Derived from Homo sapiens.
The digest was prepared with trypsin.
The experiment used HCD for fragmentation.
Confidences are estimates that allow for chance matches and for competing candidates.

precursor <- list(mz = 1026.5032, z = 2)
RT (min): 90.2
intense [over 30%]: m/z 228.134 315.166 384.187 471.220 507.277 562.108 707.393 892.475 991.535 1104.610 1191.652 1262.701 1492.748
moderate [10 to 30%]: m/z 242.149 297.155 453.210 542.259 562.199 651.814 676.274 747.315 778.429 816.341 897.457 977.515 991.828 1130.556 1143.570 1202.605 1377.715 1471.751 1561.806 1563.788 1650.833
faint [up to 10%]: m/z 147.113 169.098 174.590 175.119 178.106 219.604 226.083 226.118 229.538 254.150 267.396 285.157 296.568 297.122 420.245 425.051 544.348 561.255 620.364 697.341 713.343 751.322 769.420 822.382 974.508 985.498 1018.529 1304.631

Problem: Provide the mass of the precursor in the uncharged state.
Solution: Take the m/z, subtract 1.00728, multiply what remains by 2, and you get 2050.992 Da.

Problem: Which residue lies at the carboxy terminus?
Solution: K, that is, lysine.

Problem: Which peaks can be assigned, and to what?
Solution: 147.113 -> y1 | 228.134 -> b2 | 285.157 -> internal-VNA | 297.155 -> b3-H2O | 315.166 -> b3 | 384.187 -> b4-H2O | 420.245 -> y4 | 471.220 -> b5-H2O | 507.277 -> y5 | 542.259 -> b6-H2O | 620.364 -> y6 | 707.393 -> y7 | 778.429 -> y8 | 892.475 -> y9 | 974.508 -> y10-NH3 | 991.535 -> y10 | 1191.652 -> y12 | 1262.701 -> y13 | 1377.715 -> y14 | 1492.748 -> y15 | 1563.788 -> y16 | 1650.833 -> y17

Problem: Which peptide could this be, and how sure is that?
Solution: (carb)-ALSSSADDASLVNASISSSVK [90%]

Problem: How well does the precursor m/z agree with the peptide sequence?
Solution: Calc. m/z 1026.5082, error -4.9 ppm.